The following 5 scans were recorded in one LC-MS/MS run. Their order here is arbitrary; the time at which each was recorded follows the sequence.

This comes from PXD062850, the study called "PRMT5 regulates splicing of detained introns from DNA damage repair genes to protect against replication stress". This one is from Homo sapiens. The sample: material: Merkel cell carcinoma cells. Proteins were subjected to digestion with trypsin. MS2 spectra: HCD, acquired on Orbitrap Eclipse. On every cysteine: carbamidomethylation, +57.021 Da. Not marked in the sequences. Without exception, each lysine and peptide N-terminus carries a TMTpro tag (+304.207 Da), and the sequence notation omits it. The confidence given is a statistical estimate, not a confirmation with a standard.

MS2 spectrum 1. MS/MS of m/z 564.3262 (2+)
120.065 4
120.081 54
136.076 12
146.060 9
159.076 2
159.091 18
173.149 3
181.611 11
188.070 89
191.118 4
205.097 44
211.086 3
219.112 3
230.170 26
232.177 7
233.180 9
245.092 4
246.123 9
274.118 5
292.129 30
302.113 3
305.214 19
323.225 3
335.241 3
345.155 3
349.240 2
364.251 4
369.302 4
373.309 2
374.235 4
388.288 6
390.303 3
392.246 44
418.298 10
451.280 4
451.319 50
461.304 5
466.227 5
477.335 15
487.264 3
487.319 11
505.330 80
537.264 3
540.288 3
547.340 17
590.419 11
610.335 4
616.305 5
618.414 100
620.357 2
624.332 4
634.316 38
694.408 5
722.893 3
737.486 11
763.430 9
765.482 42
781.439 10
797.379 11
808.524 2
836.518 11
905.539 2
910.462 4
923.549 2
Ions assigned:
mz,ion
205.097,y1 +W
292.129,y2 +S
392.246,b1 +S
505.330,b2 +I
618.414,b3 +I
765.482,b4 +F
836.518,b5 +A
923.549,b6 +S
274.118,y2-H2O
345.155,y3-H2O
487.319,b2-H2O
905.539,b6-H2O
364.251,a1
477.335,a2
590.419,a3
737.486,a4
808.524,a5
159.076,int. AS
191.118,int. FA-CO
219.112,int. FA
120.081,F immonium
159.091,W immonium
305.214,cleaved tag
Candidate peptides:
- SIIFASW (99%)
RT: 71.0 min

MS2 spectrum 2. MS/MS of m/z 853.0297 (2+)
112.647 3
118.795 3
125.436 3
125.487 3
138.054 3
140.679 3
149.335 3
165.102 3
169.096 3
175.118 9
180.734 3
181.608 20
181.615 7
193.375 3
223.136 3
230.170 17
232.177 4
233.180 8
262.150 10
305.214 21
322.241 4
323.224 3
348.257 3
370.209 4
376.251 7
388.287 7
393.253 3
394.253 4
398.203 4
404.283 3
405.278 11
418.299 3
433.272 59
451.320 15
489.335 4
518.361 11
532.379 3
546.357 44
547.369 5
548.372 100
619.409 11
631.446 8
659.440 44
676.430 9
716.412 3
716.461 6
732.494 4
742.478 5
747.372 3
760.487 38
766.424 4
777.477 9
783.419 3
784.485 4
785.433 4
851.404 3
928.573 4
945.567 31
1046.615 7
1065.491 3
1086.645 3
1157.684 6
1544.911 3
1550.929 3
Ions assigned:
mz,ion
451.320,y1 +K
548.372,y2 +P
619.409,y3 +A
676.430,y4 +G
777.477,y5 +T
945.567,y7 +PA
1046.615,y8 +T
433.272,b1 +Q
546.357,b2 +L
659.440,b3 +L
760.487,b4 +T
928.573,b6 +PA
1086.645,b8 +TG
1157.684,b9 +A
742.478,b4-H2O
405.278,a1
518.361,a2
631.446,a3
732.494,a4
169.096,int. PA
398.203,int. PATGA
305.214,cleaved tag
Candidate peptides:
- QLLTPATGAPK (99%)
RT: 29.5 min

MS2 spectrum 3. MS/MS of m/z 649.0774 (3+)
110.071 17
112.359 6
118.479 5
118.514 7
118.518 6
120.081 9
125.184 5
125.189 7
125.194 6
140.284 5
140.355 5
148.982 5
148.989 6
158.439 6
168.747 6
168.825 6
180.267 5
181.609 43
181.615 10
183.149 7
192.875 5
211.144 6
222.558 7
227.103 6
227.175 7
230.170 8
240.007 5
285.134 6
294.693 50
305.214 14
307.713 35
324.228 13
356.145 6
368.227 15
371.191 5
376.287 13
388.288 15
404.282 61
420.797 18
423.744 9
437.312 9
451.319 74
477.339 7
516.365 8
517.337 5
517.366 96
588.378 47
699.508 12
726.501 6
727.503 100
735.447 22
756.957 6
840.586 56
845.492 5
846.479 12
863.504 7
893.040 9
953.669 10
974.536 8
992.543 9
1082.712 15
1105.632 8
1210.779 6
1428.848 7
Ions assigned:
mz,ion
451.319,y1 +K
588.378,y2 +H
294.693,y2 2+
735.447,y3 +F
368.227,y3 2+
863.504,y4 +Q
992.543,y5 +E
1105.632,y6 +L
1428.848,y9 +PLL
404.282,b1 +V
517.366,b2 +L
727.503,b4 +PL
840.586,b5 +L
953.669,b6 +L
1082.712,b7 +E
1210.779,b8 +Q
845.492,y4-H2O
846.479,y4-NH3
423.744,y4-NH3 2+
974.536,y5-H2O
376.287,a1
699.508,a4
183.149,int. LP-CO
211.144,int. LP
227.175,int. LL
285.134,int. FH
324.228,int. LPL
371.191,int. LEQ
437.312,int. LPLL
110.071,H immonium
120.081,F immonium
305.214,cleaved tag
Candidate peptides:
- VLPLLLEQFHK (99%)
RT: 79.1 min

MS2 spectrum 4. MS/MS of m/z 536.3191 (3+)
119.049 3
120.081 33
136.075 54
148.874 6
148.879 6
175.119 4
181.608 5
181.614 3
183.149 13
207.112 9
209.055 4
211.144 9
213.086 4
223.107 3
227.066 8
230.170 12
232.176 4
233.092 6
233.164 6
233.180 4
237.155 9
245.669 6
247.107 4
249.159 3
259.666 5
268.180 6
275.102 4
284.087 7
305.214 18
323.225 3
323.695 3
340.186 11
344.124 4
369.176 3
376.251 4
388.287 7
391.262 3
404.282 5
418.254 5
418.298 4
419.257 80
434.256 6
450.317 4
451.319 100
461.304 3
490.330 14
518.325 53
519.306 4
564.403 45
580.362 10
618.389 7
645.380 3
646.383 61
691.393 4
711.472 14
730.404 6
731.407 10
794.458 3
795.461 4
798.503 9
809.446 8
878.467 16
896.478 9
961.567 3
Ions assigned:
mz,ion
451.319,y1 +K
564.403,y2 +I
711.472,y3 +F
798.503,y4 +S
961.567,y5 +Y
419.257,b1 +N
518.325,b2 +V
646.383,b3 +Q
809.446,b4 +Y
896.478,b5 +S
878.467,b5-H2O
391.262,a1
490.330,a2
618.389,a3
120.081,F immonium
136.075,Y immonium
305.214,cleaved tag
Candidate peptides:
- NVQYSFIK (99%)
RT: 36.0 min

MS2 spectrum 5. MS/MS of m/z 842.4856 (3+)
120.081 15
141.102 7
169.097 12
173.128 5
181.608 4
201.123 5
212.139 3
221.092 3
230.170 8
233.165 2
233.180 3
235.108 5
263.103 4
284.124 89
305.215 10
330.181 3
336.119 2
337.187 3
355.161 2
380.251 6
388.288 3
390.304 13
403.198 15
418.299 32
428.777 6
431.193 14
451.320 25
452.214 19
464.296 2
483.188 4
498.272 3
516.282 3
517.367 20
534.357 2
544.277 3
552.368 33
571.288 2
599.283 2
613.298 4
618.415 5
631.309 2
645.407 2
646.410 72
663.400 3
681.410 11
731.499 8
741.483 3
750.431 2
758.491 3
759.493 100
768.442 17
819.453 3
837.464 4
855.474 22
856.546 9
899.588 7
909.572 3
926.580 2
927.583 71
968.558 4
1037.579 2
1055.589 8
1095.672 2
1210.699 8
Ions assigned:
mz,ion
451.320,y1 +K
552.368,y2 +T
681.410,y3 +E
768.442,y4 +S
855.474,y5 +S
968.558,y6 +L
1055.589,y7 +S
418.299,b1 +I
517.367,b2 +V
646.410,b3 +E
759.493,b4 +L
856.546,b5 +P
927.583,b6 +A
1095.672,b8 +PA
1210.699,b9 +D
534.357,y2-H2O
663.400,y3-H2O
750.431,y4-H2O
837.464,y5-H2O
1037.579,y7-H2O
741.483,b4-H2O
909.572,b6-H2O
390.304,a1
618.415,a3
731.499,a4
899.588,a6
141.102,int. PA-CO
169.097,int. PA
173.128,int. LS-CO
201.123,int. LS
235.108,int. DF-CO
263.103,int. DF
284.124,int. PAD
337.187,int. PAPA
355.161,int. APAD
431.193,int. PADF
452.214,int. PAPAD
544.277,int. PADFL
599.283,int. PAPADF
631.309,int. PADFLS
120.081,F immonium
305.215,cleaved tag
Candidate peptides:
- IVELPAPADFLSLSSETK (99%)
RT: 84.5 min